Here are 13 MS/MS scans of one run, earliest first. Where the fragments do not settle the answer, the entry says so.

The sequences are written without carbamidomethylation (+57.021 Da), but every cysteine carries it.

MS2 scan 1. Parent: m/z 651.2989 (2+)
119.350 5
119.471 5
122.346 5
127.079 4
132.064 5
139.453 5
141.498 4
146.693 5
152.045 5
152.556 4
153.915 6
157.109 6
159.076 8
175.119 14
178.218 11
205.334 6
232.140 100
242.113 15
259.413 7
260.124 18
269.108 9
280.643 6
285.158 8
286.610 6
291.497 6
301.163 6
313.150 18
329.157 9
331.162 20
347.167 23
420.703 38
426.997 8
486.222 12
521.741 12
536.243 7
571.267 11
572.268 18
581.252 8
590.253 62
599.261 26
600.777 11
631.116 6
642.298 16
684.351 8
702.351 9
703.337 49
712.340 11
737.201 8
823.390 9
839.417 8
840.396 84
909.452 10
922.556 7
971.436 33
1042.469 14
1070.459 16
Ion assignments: y1 = 175.119; y2 = 232.140; y3 = 347.167; y5 = 590.253; y6 = 703.337; y7 = 840.396; y7 2+ = 420.703; y8 = 971.436; y8 2+ = 486.222; y9 = 1042.469; y9 2+ = 521.741; y10 2+ = 572.268; y11 2+ = 600.777; b2 = 159.076; b3 = 260.124; b4 = 331.162; b6 = 599.261; b7 = 712.340; b10 = 1070.459; y1-H2O = 157.109; y3-H2O = 329.157; b3-H2O = 242.113; b4-H2O = 313.150; b6-H2O = 581.252; a6 = 571.267; a7 = 684.351; prec-H2O 2+ = 642.298; int(MH) = 269.108
Top candidate: TGTAMHINEN[+0.9840]GR (99%)

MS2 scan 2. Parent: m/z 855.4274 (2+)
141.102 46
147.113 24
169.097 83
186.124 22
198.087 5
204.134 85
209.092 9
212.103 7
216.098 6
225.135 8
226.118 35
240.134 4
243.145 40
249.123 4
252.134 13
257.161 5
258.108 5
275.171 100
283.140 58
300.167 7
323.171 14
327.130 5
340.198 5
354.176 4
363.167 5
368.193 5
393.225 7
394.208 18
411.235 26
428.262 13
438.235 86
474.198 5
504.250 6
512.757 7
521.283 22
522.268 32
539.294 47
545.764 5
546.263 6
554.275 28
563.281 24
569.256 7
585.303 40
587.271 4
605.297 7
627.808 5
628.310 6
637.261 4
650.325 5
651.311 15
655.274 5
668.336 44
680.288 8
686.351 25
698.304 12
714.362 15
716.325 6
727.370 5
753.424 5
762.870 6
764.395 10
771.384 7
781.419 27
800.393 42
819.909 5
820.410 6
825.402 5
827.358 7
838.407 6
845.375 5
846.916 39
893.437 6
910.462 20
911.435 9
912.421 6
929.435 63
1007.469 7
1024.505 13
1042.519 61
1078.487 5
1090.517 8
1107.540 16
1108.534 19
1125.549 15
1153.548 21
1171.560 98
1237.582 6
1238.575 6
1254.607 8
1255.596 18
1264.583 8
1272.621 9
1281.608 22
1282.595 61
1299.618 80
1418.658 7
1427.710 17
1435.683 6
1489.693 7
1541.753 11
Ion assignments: y1 = 147.113; y2 = 204.134; y3 = 275.171; y4 = 438.235; y5 = 585.303; y6 = 686.351; y7 = 800.393; y8 = 929.435; y9 = 1042.519; y10 = 1171.560; y11 = 1299.618; y12 = 1427.710; y12 2+ = 714.362; y13 = 1541.753; y13 2+ = 771.384; b2 = 169.097; b3 = 283.140; b4 = 411.235; b5 = 539.294; b6 = 668.336; b7 = 781.419; b8 = 910.462; b9 = 1024.505; b9 2+ = 512.757; b10 = 1125.549; b10 2+ = 563.281; b11 = 1272.621; b12 = 1435.683; y2-H2O = 186.124; y3-H2O = 257.161; y10-H2O = 1153.548; y11-H2O = 1281.608; y11-NH3 = 1282.595; y13-NH3 2+ = 762.870; b4-H2O = 393.225; b4-NH3 = 394.208; b5-H2O = 521.283; b5-NH3 = 522.268; b6-NH3 = 651.311; b7-NH3 = 764.395; b8-NH3 = 893.437; b9-NH3 = 1007.469; b10-H2O = 1107.540; b10-NH3 = 1108.534; b10-H2O 2+ = 554.275; b11-H2O = 1254.607; b11-NH3 = 1255.596; b11-H2O 2+ = 627.808; b12-NH3 = 1418.658; b13-NH3 = 1489.693; a2 = 141.102; a7 = 753.424; prec-NH3 2+ = 846.916; int(NT-H2O) = 198.087; int(NT) = 216.098; int(NK) = 243.145; int(TF) = 249.123; int(QE) = 258.108; int(NTF) = 363.167; b11-H2O 2+ 13C = 628.310
Top candidate: [+26.0157]-AANKQEIENTFYAGK (75%)

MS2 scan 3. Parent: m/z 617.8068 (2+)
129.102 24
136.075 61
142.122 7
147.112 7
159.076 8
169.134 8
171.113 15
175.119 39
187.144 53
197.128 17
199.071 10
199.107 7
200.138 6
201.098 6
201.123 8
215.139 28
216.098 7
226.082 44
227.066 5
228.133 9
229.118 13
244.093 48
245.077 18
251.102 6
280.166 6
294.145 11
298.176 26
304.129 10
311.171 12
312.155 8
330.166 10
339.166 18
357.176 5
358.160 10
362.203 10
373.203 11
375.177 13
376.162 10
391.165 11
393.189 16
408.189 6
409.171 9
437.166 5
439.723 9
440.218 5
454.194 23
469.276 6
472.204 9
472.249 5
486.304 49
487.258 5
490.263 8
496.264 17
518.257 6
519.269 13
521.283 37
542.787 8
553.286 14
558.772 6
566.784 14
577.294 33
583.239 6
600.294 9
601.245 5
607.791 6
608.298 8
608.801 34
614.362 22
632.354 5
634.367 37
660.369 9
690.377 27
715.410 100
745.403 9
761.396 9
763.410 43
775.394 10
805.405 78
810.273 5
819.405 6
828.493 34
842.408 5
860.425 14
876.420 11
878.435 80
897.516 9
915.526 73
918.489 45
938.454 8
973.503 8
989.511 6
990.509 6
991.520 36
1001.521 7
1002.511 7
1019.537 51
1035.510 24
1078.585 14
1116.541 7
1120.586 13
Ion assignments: y1 = 175.119; y2 = 393.189; y3 = 521.283; y4 = 634.367; y5 = 763.410; y6 = 878.435; y6 2+ = 439.723; y7 = 991.520; y7 2+ = 496.264; y8 2+ = 553.286; b2 = 244.093; b3 = 357.176; b4 = 472.204; b5 = 601.245; y2-H2O = 375.177; y2-NH3 = 376.162; y5-H2O = 745.403; y5-H2O 2+ = 373.203; y6-H2O = 860.425; y7-H2O = 973.503; y7-H2O 2+ = 487.258; b2-H2O = 226.082; b2-NH3 = 227.066; b3-H2O = 339.166; b4-H2O = 454.194; b5-H2O = 583.239; a2 = 216.098; prec-H2O 2+ = 608.801; int(LDE) = 358.160
Top candidate: ENLDEIKW[+31.9898]R (90%)

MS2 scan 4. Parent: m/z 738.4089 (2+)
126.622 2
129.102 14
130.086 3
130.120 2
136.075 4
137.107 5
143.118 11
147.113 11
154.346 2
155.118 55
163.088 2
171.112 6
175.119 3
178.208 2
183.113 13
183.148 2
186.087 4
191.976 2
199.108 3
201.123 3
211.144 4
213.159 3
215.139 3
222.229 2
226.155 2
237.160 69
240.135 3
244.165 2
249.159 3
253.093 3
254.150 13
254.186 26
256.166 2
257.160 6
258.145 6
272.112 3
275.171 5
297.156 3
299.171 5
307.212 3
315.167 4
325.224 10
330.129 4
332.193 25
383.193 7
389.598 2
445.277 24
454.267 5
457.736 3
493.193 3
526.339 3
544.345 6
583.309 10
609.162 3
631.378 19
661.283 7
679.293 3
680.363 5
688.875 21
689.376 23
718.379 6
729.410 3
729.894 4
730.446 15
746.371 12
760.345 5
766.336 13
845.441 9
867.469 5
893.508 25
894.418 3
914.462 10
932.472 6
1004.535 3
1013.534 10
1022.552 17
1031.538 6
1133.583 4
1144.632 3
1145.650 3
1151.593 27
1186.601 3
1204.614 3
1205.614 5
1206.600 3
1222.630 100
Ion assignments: y1 = 147.113; y2 = 275.171; y3 = 332.193; y4 = 445.277; y5 = 544.345; y6 = 631.378; y7 = 730.446; y8 = 893.508; y9 = 1022.552; y10 = 1151.593; y11 = 1222.630; b2 = 254.186; b3 = 325.224; b4 = 454.267; b5 = 583.309; b6 = 746.371; b7 = 845.441; b8 = 932.472; b9 = 1031.538; b10 = 1144.632; y1-H2O = 129.102; y1-NH3 = 130.086; y2-H2O = 257.160; y2-NH3 = 258.145; y3-NH3 = 315.167; y9-H2O = 1004.535; y10-H2O = 1133.583; y11-H2O = 1204.614; y11-NH3 = 1205.614; b2-NH3 = 237.160; b3-H2O = 307.212; b8-H2O = 914.462; b8-H2O 2+ = 457.736; b9-H2O = 1013.534; a6 = 718.379; prec-H2O 2+ = 729.410; prec-NH3 2+ = 729.894; int(LG-CO) = 143.118; int(LG) = 171.112; int(GQ) = 186.087; int(VL) = 213.159; int(LGQ) = 299.171; int(AEE) = 330.129; int(AEEY) = 493.193; Imm-Y = 136.075
Top candidate: [+26.0157]-VKAEEYVSVLGQK (80%)

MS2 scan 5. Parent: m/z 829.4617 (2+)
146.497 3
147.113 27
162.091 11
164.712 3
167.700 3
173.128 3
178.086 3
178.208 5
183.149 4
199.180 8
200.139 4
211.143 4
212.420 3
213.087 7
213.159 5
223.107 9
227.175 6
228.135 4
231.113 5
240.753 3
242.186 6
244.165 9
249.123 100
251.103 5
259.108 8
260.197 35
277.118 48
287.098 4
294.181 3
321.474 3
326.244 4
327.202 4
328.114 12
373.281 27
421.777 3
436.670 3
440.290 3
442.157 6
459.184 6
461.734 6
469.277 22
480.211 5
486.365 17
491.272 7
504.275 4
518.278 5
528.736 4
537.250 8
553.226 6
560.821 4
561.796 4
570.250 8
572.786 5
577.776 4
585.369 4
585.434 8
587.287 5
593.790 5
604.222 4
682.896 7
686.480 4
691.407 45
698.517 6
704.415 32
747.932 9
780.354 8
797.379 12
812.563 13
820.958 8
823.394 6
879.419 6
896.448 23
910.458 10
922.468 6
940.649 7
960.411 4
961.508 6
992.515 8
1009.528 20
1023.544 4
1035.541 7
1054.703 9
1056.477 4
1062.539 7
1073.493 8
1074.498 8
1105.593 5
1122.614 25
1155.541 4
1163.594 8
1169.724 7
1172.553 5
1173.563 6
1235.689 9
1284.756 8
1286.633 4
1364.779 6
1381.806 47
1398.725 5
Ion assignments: y1 = 147.113; y2 = 260.197; y3 = 373.281; y4 = 486.365; y5 = 585.434; y6 = 698.517; y7 = 812.563; y8 = 940.649; y9 = 1054.703; y10 = 1169.724; y10 2+ = 585.369; y11 = 1284.756; y12 = 1381.806; y12 2+ = 691.407; b2 = 277.118; b5 = 604.222; b8 = 960.411; b9 = 1073.493; b9 2+ = 537.250; b10 = 1172.553; b12 = 1398.725; y2-H2O = 242.186; y12-NH3 = 1364.779; y12-NH3 2+ = 682.896; b2-H2O = 259.108; b9-NH3 2+ = 528.736; b10-NH3 = 1155.541; b10-H2O 2+ = 577.776; a1 = 162.091; a2 = 249.123; prec-NH3 2+ = 820.958; int(LL-CO) = 199.180; int(NL-CO) = 200.139; int(PD) = 213.087; int(LV) = 213.159; int(LL) = 227.175; int(NL) = 228.135; int(LVL) = 326.244; int(NLV) = 327.202; int(PDD) = 328.114; int(NLVL) = 440.290; int(PDDN) = 442.157; int(PDDNK) = 570.250; b9 13C = 1074.498; b10 13C = 1173.563
Top candidate: [+26.0157]-YSPDDNKNLVLLLK (30%)

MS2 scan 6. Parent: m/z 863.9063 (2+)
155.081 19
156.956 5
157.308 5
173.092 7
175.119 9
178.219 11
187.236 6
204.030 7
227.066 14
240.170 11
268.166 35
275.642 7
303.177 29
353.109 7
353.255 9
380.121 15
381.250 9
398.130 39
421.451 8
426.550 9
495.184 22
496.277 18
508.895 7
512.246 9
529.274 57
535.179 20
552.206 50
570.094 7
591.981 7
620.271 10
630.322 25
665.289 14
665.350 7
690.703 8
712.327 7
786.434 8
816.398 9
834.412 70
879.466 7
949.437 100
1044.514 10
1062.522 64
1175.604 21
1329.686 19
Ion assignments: y1 = 175.119; y2 = 303.177; y4 = 529.274; y5 = 630.322; y7 = 834.412; y8 = 949.437; y9 = 1062.522; y10 = 1175.604; y12 = 1329.686; y12 2+ = 665.350; b2 = 227.066; b4 = 398.130; b5 = 495.184; b6 = 552.206; b7 = 665.289; y4-NH3 = 512.246; y7-H2O = 816.398; y9-H2O = 1044.514; b4-H2O = 380.121; b6-NH3 = 535.179; int(PG) = 155.081; int(PGL) = 268.166; int(PGLI) = 381.250; int(PGLID) = 496.277
Top candidate: EN[-17.0265]GNPGLIDGFTPEQR (55%); alternatively ENGN[-17.0265]PGLIDGFTPEQR (15%)
The doubt is over which residue is modified.

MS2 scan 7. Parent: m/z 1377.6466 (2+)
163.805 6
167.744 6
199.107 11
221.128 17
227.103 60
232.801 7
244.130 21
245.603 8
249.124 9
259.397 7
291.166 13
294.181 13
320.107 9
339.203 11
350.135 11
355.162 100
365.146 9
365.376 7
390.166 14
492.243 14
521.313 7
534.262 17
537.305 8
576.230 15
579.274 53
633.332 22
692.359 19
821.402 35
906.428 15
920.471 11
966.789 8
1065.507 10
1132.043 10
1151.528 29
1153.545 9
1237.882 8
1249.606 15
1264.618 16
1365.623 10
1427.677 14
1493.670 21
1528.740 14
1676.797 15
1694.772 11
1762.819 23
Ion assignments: y5 = 534.262; y6 = 633.332; y9 = 906.428; y12 = 1151.528; y13 = 1264.618; y14 = 1427.677; y17 = 1762.819
Top candidate: STNPEYGEISFTYLSSASADVTSGNR picked at isotope +1 (85%); alternatively STN[+0.9840]PEYGEISFTYLSSASADVTSGNR (5%)
Either deamidation, or the instrument picked a heavier isotope.
Probably co-isolated: TFPEQPLTFTVEDNNTVEISSNSGK, charge 2, m/z 1377.66; its peaks: b2 = 249.124; y3 = 291.166; y5 = 492.243; y6 = 579.274; y7 = 692.359; y8 = 821.402; y9 = 920.471; y12 = 1249.606; y14 = 1493.670

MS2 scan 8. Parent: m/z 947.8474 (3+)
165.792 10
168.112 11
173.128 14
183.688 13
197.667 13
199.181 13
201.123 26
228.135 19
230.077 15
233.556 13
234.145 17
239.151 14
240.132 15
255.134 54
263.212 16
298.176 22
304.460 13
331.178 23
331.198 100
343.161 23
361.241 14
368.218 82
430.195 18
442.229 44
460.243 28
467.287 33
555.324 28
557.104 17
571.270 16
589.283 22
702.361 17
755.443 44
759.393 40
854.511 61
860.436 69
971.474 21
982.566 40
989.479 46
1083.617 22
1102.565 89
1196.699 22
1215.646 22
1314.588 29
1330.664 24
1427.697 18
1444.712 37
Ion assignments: y2 = 234.145; y3 = 331.198; y4 = 460.243; y5 = 589.283; y6 = 702.361; y7 = 759.393; y8 = 860.436; y9 = 989.479; y10 = 1102.565; y11 = 1215.646; y12 = 1330.664; y13 = 1444.712; b5 = 555.324; b7 = 755.443; b8 = 854.511; b9 = 982.566; b10 = 1083.617; b11 = 1196.699; y4-H2O = 442.229; y5-H2O = 571.270; y9-H2O = 971.474; y13-NH3 = 1427.697; b2-H2O = 239.151; b2-NH3 = 240.132; int(IS-CO) = 173.128; int(IS) = 201.123; int(VQ) = 228.135; int(ND) = 230.077; int(NDI) = 343.161; int(TVND) = 430.195
Top candidate: KQQGISIVQTLTVNDIIETGIEEPSK picked at isotope +1 (99%)

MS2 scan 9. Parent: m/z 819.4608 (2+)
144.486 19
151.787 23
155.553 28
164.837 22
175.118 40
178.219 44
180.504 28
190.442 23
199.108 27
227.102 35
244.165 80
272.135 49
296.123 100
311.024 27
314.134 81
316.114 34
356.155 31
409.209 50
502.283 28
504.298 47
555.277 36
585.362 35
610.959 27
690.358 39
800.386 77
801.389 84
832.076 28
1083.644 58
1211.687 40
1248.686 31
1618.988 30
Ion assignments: y2 = 244.165; y5 = 585.362; y10 = 1083.644; y11 = 1211.687; b2 = 227.102; b3 = 314.134; b5 = 555.277; b3-H2O = 296.123; b4-H2O = 409.209; a2 = 199.108
Top candidate: [+26.0157]-EASIQISNIALIDPK (40%)

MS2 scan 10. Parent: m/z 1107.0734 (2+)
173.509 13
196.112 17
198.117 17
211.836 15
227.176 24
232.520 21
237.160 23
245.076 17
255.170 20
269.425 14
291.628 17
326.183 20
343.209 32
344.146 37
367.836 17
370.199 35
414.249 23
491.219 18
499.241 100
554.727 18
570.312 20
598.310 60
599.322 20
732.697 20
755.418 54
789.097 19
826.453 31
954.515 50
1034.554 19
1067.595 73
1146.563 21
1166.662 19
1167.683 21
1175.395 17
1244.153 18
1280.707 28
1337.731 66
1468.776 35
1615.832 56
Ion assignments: y3 = 343.209; y4 = 414.249; y6 = 599.322; y8 = 755.418; y9 = 826.453; y10 = 954.515; y11 = 1067.595; y12 = 1166.662; y13 = 1280.707; y14 = 1337.731; y15 = 1468.776; y16 = 1615.832; b2 = 255.170; b3 = 370.199; b4 = 499.241; b5 = 598.310; b10 = 1146.563; y3-NH3 = 326.183; b2-H2O = 237.160; a2 = 227.176; a5 = 570.312; int(DE) = 245.076; int(VDE) = 344.146
Top candidate: [+42.0106]-LVDEVFMGNVIQAGVGQAPAR (85%)

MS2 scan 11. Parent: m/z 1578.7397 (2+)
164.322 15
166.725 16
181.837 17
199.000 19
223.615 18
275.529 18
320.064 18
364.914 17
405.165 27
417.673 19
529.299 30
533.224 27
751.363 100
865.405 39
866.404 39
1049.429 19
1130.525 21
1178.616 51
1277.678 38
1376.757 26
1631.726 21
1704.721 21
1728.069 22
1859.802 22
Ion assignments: y7 = 751.363; y8 = 865.405; y11 = 1178.616; y12 = 1277.678; y13 = 1376.757; b3 = 405.165; b4 = 533.224; y21-NH3 2+ = 1130.525; y8 13C = 866.404
Top candidate: CMLQMTNYM[+15.9949]GEGAYIVVSLINPSGAYEK picked at isotope +1 (60%); alternatively CMLQM[+15.9949]TNYMGEGAYIVVSLINPSGAYEK picked at isotope +1 (25%)
The doubt is over which residue is modified.

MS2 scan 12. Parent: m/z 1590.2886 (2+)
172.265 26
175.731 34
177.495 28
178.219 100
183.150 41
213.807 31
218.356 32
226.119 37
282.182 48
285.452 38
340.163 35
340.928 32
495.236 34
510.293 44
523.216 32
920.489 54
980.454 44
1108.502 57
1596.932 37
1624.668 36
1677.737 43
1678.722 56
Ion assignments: y8 = 980.454; y10 = 1108.502; y15 = 1677.737; b3 = 282.182; b5 = 510.293; b9 = 920.489; a2 = 183.150; int(PQN) = 340.163
Top candidate: [+26.0157]-ALAIDPQNATALLAIGDAYYGANNQNEAYK (40%)

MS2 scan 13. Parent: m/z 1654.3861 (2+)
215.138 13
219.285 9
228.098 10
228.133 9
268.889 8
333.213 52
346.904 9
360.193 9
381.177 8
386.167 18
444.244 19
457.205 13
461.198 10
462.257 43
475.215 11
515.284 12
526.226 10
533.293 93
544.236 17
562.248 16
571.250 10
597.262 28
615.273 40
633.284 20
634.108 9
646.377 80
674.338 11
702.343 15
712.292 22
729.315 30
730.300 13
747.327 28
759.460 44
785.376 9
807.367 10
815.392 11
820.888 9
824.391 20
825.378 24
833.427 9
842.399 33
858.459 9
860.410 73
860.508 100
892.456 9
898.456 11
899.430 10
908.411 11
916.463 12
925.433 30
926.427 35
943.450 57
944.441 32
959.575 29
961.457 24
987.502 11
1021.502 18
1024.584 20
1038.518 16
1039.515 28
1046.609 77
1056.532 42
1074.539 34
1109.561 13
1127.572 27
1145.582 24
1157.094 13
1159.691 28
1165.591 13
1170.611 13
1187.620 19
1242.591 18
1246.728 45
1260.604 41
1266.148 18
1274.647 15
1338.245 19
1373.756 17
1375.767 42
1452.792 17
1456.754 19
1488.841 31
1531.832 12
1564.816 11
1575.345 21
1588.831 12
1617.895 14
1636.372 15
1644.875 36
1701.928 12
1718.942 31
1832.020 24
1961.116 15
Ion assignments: y3 = 333.213; y4 = 462.257; y5 = 533.293; y6 = 646.377; y7 = 759.460; y8 = 860.508; y9 = 959.575; y10 = 1046.609; y11 = 1159.691; y12 = 1246.728; y13 = 1375.767; y14 = 1488.841; y15 = 1617.895; y16 = 1718.942; y17 = 1832.020; b6 = 461.198; b7 = 562.248; b8 = 633.284; b9 = 747.327; b10 = 860.410; b11 = 961.457; b12 = 1074.539; b13 = 1145.582; b14 = 1260.604; b17 = 1588.831; b26 2+ = 1274.647; y4-H2O = 444.244; y5-H2O = 515.284; y16-NH3 = 1701.928; b3-H2O = 228.098; b5-H2O = 386.167; b7-H2O = 544.236; b8-H2O = 615.273; b9-H2O = 729.315; b9-NH3 = 730.300; b10-H2O = 842.399; b11-H2O = 943.450; b12-H2O = 1056.532; b13-H2O = 1127.572; b14-H2O = 1242.591; b24-H2O 2+ = 1165.591; b26-NH3 2+ = 1266.148; prec-H2O 2+ = 1644.875; int(LT) = 215.138; int(NL) = 228.133
Top candidate: SASGTGTANLTIAN[+0.9840]SKLTEIESLSVTLLAESVK picked at isotope +1 (90%)

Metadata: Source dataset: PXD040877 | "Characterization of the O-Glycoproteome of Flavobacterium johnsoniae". The sample derives from Flavobacterium johnsoniae UW101. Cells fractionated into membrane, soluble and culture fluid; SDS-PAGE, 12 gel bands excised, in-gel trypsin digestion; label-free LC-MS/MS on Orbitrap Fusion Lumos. Recorded for this sample: strain: UW101; extract: SDS-PAGE gel bands, trypsin digest. Proteins were digested with trypsin. Data acquired on Orbitrap Fusion Lumos.